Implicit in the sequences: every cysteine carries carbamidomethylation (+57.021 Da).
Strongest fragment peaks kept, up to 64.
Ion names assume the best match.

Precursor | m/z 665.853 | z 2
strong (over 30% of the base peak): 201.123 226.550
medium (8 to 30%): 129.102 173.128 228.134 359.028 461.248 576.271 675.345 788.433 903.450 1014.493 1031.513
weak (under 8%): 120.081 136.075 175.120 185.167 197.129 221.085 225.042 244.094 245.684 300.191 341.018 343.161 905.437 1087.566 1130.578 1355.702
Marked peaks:
175.120,y1
461.248,y4
576.271,y5
675.345,y6
788.433,y7
903.450,y8
1031.513,y9
1130.578,y10
201.123,b2
300.191,b3
1014.493,y9-NH3
173.128,a2
228.134,int VQ
244.094,int QD
343.161,int VQD
Candidate: SLVQDLVDQASR
Assignment confidence: 0.99
Mods: none; Backbone bonds with an ion: 8 of 11; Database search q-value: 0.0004; Source protein: Uncharacterized protein (FOMPIDRAFT_1027415, S8G4S6); Location: 999-1010; Order not shown by the fragments: S1-L2, Q9-S11

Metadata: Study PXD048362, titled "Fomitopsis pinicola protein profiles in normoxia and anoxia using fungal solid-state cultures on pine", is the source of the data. Sample species: Fomitopsis pinicola. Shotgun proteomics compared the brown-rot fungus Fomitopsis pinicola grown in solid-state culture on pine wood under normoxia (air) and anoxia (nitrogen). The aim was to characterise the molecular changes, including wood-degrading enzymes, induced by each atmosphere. Digestion of the proteins employed trypsin. These spectra were measured on Orbitrap Exploris 480.